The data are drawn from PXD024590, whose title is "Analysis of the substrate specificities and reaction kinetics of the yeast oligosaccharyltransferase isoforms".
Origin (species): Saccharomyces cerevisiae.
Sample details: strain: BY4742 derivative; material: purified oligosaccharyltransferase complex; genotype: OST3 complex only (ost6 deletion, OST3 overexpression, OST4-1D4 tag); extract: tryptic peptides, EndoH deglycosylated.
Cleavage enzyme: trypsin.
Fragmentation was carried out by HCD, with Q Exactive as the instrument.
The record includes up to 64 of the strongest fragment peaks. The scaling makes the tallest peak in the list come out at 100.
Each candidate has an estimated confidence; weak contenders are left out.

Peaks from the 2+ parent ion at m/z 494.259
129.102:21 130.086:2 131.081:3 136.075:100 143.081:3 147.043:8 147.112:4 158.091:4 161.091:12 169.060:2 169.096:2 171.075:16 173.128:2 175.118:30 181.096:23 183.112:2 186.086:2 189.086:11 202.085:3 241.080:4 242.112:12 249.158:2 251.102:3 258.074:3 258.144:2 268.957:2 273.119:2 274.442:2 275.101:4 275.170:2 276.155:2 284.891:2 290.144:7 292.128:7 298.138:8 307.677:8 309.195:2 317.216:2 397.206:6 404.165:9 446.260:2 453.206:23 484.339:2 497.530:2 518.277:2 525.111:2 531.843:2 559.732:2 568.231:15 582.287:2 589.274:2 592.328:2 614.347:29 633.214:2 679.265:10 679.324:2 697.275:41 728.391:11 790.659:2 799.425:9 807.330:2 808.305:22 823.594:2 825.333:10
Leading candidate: TSANPAEVAK
Probability correct: 0.99
Modified residues: none; Chemical formula: C41H70N12O16; Calculated monoisotopic mass: 986.5033 Da; Matched intensity: 33%; Backbone bonds with an ion: 6 of 9; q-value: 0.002; Protein match: ADIPOR-like receptor IZH2 (IZH2, Q12442); Residues: 22-31; Species: Saccharomyces cerevisiae; Neutral mass: 986.503 Da; Residues the ladder does not order: T1-S2, P5-A6, V8-A9
Fragment matches:
| m/z | ion |
|---|---|
| 614.347 | y6+ |
| 453.206 | b5-H2O+ |
| 129.102 | y1-H2O+ |
| 171.075 | b2-H2O+ |
| 242.112 | b3-H2O+ |
| 161.091 | a2+ |
| 728.391 | y7+ |
| 189.086 | b2+ |
| 799.425 | y8+ |
| 298.138 | internal PAE |
| 307.677 | y6++ |
| 397.206 | internal PAEV |
| 147.112 | y1+ |
| 317.216 | y3+ |
| 130.086 | y1-NH3+ |
| 446.260 | y4+ |
| 273.119 | internal SAN |